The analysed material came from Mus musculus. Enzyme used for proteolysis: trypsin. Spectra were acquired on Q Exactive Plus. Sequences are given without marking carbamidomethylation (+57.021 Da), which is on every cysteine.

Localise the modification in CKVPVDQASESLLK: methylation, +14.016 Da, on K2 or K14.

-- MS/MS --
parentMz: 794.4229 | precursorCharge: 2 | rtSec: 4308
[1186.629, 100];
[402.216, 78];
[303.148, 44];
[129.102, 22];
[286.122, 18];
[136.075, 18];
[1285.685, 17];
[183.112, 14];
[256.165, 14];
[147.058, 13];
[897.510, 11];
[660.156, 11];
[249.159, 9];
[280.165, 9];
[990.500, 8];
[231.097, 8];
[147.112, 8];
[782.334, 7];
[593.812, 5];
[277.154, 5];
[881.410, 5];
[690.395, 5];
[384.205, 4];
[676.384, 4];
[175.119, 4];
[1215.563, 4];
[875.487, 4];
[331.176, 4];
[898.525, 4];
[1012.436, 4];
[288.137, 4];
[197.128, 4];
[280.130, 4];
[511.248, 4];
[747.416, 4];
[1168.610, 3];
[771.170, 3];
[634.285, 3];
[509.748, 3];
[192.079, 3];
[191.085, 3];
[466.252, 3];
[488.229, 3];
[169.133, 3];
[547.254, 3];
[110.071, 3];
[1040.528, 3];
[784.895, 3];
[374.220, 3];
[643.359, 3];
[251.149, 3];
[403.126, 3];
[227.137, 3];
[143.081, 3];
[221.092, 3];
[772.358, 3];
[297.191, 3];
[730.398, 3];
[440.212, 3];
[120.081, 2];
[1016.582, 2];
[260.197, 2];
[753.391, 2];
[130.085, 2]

Looking at b2 at 303.148, b3 at 402.216 and y11 at 1186.629, the match is with K2, not with K14. Assigned site K2: CK[+14.0157]VPVDQASESLLK.

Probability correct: 90%
Peak labels: y1-H2O = 129.102; y1-NH3 = 130.085; y1 = 147.112; internal-VP-CO = 169.133; internal-VP = 197.128; y2 = 260.197; b2-NH3 = 286.122; b2 = 303.148; y7 2+ = 374.220; b3-H2O = 384.205; b3 = 402.216; internal-PVDQ = 440.212; internal-PVDQA = 511.248; y11 2+ = 593.812; y12 2+ = 643.359; y6 = 676.384; y7-NH3 = 730.398; y7 = 747.416; y8 = 875.487; y9 = 990.500; y11-H2O = 1168.610; y11 = 1186.629; b11 = 1215.563; y12 = 1285.685